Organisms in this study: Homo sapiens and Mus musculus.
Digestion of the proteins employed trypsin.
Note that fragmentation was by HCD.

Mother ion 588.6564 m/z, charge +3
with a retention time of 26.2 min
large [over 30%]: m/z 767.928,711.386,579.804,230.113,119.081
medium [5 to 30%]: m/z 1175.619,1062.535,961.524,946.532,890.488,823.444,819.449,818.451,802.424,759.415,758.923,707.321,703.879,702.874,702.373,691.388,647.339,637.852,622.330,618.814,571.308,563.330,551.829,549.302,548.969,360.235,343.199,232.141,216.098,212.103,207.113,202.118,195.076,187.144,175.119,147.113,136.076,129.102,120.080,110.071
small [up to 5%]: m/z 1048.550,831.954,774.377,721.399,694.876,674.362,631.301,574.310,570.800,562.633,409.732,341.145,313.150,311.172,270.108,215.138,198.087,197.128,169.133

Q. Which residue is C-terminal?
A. The residue is lysine (K).

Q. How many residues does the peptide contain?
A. A total of 15 residues.

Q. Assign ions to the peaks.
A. y1 +K = 147.113, y3 +GR = 360.235, y5 +FD = 622.330, y6 +V = 721.399, y7 +P = 818.451, y7++ = 409.732, y9++ +RK = 551.829, y11++ +GD = 637.852, y12++ +F = 711.386, y13++ +I = 767.928, y14++ +Q = 831.954, b2 +TQ = 230.113, b3 +I = 343.199, y1-H2O = 129.102, y13-H2O++ = 758.923, y13-NH3++ = 759.415, y14-NH3++ = 823.444, b2-H2O = 212.103, a2 = 202.118, PV-CO internal = 169.133, PV internal = 197.128, imm(F) = 120.080

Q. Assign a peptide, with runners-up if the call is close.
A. TQIFGDRKPVFDGRK
Confidence: firm
Lower-ranked matches: -

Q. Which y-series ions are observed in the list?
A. y1, y3, y5, y6, y7, y9, y11, y12, y13 and y14.